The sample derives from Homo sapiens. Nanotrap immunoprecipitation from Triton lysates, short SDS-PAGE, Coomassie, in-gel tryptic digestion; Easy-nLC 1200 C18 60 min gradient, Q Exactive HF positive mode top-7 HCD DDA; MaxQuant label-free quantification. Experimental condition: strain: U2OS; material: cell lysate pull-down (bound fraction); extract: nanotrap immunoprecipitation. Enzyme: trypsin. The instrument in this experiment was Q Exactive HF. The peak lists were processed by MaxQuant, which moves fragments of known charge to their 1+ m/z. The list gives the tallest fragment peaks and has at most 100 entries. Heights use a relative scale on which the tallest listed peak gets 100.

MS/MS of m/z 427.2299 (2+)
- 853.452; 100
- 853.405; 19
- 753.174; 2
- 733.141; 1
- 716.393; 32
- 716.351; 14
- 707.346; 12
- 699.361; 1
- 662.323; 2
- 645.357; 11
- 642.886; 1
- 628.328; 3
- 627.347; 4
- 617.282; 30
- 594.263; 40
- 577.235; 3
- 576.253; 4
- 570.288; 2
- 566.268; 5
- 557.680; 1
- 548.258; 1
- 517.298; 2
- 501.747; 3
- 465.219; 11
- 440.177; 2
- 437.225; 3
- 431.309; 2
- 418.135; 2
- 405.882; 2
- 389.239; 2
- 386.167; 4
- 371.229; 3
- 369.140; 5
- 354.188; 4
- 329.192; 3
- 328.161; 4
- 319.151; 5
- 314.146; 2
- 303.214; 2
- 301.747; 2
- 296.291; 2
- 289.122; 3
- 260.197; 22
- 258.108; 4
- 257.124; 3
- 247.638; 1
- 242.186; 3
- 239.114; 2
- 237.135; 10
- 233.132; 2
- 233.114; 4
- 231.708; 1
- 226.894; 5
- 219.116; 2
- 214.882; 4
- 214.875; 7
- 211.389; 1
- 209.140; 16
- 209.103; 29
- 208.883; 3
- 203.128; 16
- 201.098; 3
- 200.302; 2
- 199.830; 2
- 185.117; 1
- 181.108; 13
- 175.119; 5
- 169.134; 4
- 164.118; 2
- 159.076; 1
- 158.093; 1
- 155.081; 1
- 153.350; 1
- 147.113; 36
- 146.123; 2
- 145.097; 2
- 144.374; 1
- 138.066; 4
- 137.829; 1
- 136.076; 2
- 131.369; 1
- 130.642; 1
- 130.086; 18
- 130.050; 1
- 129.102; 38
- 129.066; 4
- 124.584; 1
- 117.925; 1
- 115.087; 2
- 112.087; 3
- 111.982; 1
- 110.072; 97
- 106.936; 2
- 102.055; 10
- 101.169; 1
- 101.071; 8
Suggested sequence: HAQQELK
Posterior probability: 0.99
Modifications: none
Elemental formula: C36H60N12O12
Theoretical neutral mass: 852.4454 Da
Precursor mass error: -0.1 ppm
Intensity explained: 70%
Precursor neutral mass: 852.445 Da
Peaks accounted for: {"y1 +K": 147.113, "y2 +L": 260.197, "y3 +E": 389.239, "y4 +Q": 517.298, "y5 +Q": 645.357, "y6 +A": 716.393, "b2 +HA": 209.103, "b4 +QQ": 465.219, "b4^2": 233.114, "b5 +E": 594.263, "b6 +L": 707.346, "y1-H2O": 129.102, "y1-NH3": 130.086, "y2-H2O": 242.186, "y3-H2O": 371.229, "y5-H2O": 627.347, "y5-NH3": 628.328, "y6-NH3": 699.361, "b3-H2O": 319.151, "b5-H2O": 576.253, "b5-NH3": 577.235, "b5-NH3^2": 289.122, "a2": 181.108, "a4": 437.225, "a5": 566.268, "p": 853.452, "int(QQ)": 257.124, "int(QE)": 258.108, "int(AQQ)": 328.161, "int(QQE)": 386.167, "Imm-Q": 101.071, "Imm-E": 102.055, "Imm-H": 110.072}